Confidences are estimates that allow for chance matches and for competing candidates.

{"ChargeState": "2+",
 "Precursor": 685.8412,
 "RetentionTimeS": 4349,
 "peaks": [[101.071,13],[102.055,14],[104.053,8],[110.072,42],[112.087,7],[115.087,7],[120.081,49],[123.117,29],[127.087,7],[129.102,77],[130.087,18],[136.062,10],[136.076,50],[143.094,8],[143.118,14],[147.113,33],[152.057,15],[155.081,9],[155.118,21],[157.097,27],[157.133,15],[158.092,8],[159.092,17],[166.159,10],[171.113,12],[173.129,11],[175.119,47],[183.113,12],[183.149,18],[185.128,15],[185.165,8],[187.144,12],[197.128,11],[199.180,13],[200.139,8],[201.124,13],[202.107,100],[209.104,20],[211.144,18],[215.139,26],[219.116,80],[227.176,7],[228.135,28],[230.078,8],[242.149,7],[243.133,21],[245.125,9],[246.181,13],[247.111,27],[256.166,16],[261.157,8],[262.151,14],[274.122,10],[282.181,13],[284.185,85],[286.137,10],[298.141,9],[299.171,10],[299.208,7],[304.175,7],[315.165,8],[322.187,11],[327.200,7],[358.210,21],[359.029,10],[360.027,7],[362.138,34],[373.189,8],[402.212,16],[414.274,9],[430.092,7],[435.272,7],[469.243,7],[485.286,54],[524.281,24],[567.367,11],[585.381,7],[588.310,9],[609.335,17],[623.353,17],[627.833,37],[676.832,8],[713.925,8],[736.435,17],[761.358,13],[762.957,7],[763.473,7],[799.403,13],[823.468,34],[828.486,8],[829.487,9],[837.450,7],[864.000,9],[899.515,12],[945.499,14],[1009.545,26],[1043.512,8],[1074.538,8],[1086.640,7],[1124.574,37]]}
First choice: M(+15.99)VDWSLVYVSR (0.99)
Mods: oxidation on M1 | Elemental formula: C62H95N15O18S | Monoisotopic mass: 1369.6700 Da | Bonds covered: 8 of 10 | Source protein: Uncharacterized protein (Esi_0174_0005, D8LGL1) | Location: 330-340 | Taxon: Ectocarpus siliculosus
Peak identities: y1 (175.119), y2 (262.151), y4 (524.281), y5 (623.353), y6 (736.435), y7 (823.468), y8 (1009.545), y9 (1124.574), b2 (247.111), b3 (362.138), y1-17 (158.092), y2-17 (245.125), b2-64 (183.113), b3-64 (298.141), a2 (219.116), prec-18^2 (676.832), immonium M (104.053), immonium R-17 (112.087), immonium Y (136.076), immonium W (159.092)
Likely co-fragmented peptide: HALLFKPLAVEIGAEVHQWDQPGGK, charge 4, m/z 685.87; its peaks: y1 (147.113), b2 (209.104), y3 (261.157), b3 (322.187), y4 (358.210), b4 (435.272)

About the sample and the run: The sample material stems from Ectocarpus siliculosus. Conditions of this sample: strain: Ec32; material: histones from isolated nuclei; extract: acid-extracted histones, SDS-PAGE gel band, protease digest. Peptides were produced with trypsin as the protease. MS instrument: Q Exactive HF-X | fragmentation: HCD.